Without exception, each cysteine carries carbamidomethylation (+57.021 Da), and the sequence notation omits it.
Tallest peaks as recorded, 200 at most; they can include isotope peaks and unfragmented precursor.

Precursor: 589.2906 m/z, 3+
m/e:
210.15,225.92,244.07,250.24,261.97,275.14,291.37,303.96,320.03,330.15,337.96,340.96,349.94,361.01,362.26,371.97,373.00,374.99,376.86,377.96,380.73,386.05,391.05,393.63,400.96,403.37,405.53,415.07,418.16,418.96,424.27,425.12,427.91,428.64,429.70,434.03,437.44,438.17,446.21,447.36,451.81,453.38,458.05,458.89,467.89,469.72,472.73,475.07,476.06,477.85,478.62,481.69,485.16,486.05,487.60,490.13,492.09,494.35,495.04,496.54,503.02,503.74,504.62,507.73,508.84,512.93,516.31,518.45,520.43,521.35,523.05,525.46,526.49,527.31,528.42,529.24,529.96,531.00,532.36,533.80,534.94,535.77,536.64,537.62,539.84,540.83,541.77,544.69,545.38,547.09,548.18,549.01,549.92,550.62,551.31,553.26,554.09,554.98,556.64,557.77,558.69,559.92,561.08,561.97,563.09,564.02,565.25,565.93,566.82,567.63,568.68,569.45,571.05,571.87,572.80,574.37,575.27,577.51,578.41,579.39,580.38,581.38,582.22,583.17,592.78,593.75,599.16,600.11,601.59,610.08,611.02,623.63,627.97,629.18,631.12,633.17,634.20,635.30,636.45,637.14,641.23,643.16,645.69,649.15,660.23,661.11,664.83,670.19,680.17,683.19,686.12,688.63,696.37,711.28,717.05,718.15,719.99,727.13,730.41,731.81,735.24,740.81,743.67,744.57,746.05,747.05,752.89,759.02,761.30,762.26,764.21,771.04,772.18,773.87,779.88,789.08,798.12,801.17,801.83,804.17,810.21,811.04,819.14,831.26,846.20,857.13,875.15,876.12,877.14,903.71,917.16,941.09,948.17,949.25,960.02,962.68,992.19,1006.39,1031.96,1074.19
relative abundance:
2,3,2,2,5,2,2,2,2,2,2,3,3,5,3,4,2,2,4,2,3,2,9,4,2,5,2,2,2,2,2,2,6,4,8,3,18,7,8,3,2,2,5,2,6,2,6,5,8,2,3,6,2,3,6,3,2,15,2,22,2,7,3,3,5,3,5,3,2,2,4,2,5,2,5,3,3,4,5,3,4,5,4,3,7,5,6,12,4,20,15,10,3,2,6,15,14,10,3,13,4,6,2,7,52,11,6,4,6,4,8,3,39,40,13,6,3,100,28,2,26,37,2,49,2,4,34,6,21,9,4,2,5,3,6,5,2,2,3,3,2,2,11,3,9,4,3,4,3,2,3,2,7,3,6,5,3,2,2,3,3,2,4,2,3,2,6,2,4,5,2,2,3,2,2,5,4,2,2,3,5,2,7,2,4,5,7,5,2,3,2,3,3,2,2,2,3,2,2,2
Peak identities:
y5 547.09
y6 660.23
b8^2+ 446.21
b11^2+ 610.08
b12^2+ 645.69
b8-H2O^2+ 437.44
b9-H2O^2+ 494.35
b10-H2O^2+ 544.69
prec-H2O^3+ 583.17
y6 isotope 661.11
Proposed sequence: SREETNSSNTLATLDK, 0.99
Calculated monoisotopic mass: 1764.8490 Da
Explained intensity: 13%
Cleavages seen: 4 of 15

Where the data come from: The protease used was trypsin. Fragmented using CID. The fragment scans are low resolution (about ±0.5 m/z).